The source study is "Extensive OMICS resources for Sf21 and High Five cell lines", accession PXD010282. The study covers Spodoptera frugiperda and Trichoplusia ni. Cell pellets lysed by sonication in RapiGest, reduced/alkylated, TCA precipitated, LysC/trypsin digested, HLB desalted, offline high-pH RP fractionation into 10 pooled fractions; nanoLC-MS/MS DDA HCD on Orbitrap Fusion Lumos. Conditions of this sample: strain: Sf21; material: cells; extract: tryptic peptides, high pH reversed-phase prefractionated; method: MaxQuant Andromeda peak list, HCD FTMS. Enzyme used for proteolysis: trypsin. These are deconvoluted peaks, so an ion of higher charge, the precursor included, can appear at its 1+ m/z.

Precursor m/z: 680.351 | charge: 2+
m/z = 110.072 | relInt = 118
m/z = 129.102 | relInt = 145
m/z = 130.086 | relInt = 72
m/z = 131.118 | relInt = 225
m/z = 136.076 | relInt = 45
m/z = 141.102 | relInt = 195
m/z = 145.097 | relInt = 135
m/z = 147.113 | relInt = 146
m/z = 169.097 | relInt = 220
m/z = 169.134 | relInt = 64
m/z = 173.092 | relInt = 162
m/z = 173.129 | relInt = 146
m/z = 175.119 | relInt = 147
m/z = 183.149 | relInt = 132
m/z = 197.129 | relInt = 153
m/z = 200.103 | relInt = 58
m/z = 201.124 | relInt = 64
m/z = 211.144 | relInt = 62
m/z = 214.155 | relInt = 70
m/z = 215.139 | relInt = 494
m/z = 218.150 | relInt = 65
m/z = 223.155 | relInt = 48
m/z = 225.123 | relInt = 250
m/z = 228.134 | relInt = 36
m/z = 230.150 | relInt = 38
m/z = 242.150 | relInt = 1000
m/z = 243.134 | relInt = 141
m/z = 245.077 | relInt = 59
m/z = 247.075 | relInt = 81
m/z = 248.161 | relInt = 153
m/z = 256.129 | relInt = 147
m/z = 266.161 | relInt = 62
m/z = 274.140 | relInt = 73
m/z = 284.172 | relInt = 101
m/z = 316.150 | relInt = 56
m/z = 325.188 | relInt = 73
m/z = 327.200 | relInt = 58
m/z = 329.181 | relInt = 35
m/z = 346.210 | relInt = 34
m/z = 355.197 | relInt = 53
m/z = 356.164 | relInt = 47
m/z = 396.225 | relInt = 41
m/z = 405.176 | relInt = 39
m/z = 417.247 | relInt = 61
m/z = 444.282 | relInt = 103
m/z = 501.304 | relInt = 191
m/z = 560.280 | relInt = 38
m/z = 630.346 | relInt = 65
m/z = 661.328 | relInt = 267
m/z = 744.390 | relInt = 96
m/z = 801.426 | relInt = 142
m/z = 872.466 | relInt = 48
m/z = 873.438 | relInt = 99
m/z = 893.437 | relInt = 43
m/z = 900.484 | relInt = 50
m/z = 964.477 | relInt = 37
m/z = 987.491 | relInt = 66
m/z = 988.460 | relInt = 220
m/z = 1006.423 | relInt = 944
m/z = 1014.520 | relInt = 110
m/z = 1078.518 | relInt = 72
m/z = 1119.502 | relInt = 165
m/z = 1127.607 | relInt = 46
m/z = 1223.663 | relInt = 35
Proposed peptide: APLNADTM[Oxidation]LAQAK
Est. probability: 0.90
Other contenders: none
PTMs: oxidation on M8
Matched intensity: 17%
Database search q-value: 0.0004
Taxon: Spodoptera frugiperda
Fragment assignments: y1-H2O (129.102); y1-NH3 (130.086); a2 (141.102); y1 (147.113); b2 (169.097); y2-NH3 (201.124); y2 (218.150); y3-NH3 (329.181); y3 (346.210); b4 (396.225); y4 (417.247); y8 (893.437); y9-CH4SO (900.484); y9 (964.477); y10-CH4SO (1014.520); y10 (1078.518); y11-CH4SO (1127.607)